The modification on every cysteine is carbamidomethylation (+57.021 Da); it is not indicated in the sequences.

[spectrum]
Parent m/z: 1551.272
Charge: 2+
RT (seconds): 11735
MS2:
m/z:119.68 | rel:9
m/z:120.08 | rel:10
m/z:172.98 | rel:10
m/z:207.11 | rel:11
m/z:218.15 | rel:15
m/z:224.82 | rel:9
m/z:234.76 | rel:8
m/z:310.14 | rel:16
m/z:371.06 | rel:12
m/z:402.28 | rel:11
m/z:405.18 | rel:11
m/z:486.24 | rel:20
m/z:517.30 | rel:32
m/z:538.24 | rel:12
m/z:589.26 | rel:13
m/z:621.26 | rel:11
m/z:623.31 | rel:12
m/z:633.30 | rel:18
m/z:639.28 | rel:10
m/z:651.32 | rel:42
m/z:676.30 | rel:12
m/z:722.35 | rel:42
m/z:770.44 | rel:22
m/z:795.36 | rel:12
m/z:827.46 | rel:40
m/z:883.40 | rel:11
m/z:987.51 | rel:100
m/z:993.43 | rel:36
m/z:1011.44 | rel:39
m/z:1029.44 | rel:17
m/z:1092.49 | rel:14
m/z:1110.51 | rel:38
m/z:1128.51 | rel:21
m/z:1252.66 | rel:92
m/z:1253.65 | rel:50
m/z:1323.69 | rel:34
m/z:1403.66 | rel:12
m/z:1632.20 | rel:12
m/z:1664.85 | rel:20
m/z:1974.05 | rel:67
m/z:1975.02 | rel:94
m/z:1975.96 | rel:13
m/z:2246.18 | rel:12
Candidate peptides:
- SFVTSFSGSEVPPDPMLAPAAGEGPGVDLAAK, probability 90%
Mods: none
Elemental formula: C138H213N33O46S
Calculated monoisotopic mass: 3100.5063 Da
Share of listed intensity explained: 53%
Precursor neutral mass: 3100.529 Da
Residues the ladder does not order: S1-E10, P12-D14, P15-L17, P19-E23, P25-V27, L29-A30, A31-K32
Labelled peaks: 120.08 is imm F, 207.11 is a2, 218.15 is y2, 310.14 is internal PPD, 402.28 is y4, 517.30 is y5, 538.24 is internal PPDPM, 651.32 is b6-H2O, 770.44 is y8, 795.36 is b8-H2O, 827.46 is y9, 987.51 is y21^2, 1011.44 is b10-H2O, 1029.44 is b10, 1110.51 is b11-H2O, 1128.51 is b11, 1252.66 is y14, 1323.69 is y15, 1664.85 is y18

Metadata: The sample under study is from Homo sapiens. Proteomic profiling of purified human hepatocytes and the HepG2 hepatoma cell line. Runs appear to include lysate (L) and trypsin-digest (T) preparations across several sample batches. Sample conditions: method: Q Exactive, LC-MS/MS. How were the ions fragmented? By HCD.